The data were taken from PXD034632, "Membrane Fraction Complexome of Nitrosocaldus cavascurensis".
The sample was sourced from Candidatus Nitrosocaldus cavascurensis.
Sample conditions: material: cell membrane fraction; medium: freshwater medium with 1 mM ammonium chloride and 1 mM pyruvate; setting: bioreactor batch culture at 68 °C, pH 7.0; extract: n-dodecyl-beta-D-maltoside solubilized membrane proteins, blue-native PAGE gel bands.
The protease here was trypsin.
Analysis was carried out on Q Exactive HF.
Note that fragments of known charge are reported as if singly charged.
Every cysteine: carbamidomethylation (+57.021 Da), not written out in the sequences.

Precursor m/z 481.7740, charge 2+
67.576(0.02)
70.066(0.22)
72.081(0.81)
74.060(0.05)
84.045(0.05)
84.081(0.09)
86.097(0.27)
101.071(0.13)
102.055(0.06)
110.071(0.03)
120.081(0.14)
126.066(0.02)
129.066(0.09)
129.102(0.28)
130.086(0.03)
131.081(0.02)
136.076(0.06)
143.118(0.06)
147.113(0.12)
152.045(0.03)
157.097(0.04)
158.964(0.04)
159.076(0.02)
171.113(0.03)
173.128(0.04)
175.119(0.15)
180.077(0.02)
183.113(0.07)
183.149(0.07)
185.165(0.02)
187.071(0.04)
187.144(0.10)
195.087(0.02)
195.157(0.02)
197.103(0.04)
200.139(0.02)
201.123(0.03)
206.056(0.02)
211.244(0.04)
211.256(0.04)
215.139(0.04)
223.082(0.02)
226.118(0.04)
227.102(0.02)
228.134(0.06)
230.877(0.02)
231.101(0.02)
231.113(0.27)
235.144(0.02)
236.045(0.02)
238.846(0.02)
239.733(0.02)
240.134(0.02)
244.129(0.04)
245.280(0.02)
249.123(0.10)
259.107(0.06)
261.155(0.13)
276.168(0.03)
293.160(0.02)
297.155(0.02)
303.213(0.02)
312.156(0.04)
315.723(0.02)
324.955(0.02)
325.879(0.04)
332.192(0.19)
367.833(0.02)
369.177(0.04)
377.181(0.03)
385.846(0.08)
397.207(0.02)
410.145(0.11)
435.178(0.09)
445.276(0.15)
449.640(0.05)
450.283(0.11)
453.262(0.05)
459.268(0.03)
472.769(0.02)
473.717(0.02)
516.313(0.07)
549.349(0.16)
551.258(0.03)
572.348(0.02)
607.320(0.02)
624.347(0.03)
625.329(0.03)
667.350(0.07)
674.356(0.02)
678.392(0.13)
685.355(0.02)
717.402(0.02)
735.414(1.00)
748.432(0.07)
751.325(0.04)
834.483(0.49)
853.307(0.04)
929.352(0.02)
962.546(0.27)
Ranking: {"GAVGEVFKR": "99%"}
Mods: none
Calculated mass: 961.5345 Da
Precursor error: -1.1 ppm
Backbone bonds with an ion: 8 of 8
Measured neutral mass: 961.533 Da
Residues the ladder does not order: none
Ion assignments: [(735.414, "y6"), (72.081, "imm. V"), (834.483, "y7"), (129.102, "int. VG-28"), (962.546, "parent"), (549.349, "y4"), (175.119, "y1"), (120.081, "imm. F"), (101.071, "a2"), (678.392, "y5"), (450.283, "y3"), (84.081, "imm. K-17"), (129.066, "b2"), (228.134, "b3"), (143.118, "int. AV-28"), (102.055, "imm. E"), (84.045, "imm. E-18"), (453.262, "y8^2"), (157.097, "int. VG"), (187.071, "int. GE"), (171.113, "int. AV"), (276.168, "int. FK"), (200.139, "a3"), (717.402, "y6-18"), (472.769, "parent-18^2"), (303.213, "y2"), (159.076, "int. GE-28")]